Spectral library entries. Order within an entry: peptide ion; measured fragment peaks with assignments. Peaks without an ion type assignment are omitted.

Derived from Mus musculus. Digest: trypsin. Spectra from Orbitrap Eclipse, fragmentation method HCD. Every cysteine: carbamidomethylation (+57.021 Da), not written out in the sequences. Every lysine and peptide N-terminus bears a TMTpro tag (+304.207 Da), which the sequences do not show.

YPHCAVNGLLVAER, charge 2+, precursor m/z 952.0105
175.119=7.30 "y1";
235.119=7.64 "PH internal";
305.215=14.21 "cleaved tag";
440.284=32.42 "a1";
466.187=2.87 "PHCA internal";
468.279=46.75 "b1";
474.270=2.96 "y4";
565.255=3.16 "PHCAV internal";
573.791=3.93 "b7++";
587.352=3.77 "y5";
602.299=6.02 "b8++";
658.841=6.81 "b9++";
669.852=2.96 "y12++";
679.301=2.67 "PHCAVN internal";
757.458=5.61 "y7";
854.476=2.64 "y8-NH3";
871.500=9.56 "y8";
970.568=4.66 "y9";
1041.606=10.15 "y10";
1184.613=2.54 "y11-NH3";
1201.637=25.98 "y11";
1203.596=2.55 "b8";
1338.698=6.68 "y12";
1418.723=5.77 "y13-NH3";
1435.749=100.00 "y13"
Match confidence: very high, 99%

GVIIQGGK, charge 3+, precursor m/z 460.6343
186.087=1.32 "QG internal";
226.164=6.11 "y1++";
242.150=3.22 "IQ internal";
243.109=1.15 "QGG internal";
254.674=7.56 "y2++";
305.214=6.57 "cleaved tag";
362.236=16.14 "b1";
433.309=15.64 "a2";
451.320=11.88 "y1";
508.341=15.53 "y2";
546.393=11.85 "a3";
547.352=1.01 "y3-H2O";
565.363=45.80 "y3";
574.388=100.00 "b3";
659.477=3.37 "a4";
675.410=2.38 "y4-H2O";
676.395=17.30 "y4-NH3";
687.472=17.15 "b4";
693.421=9.44 "y4"
Match confidence: very high, 99%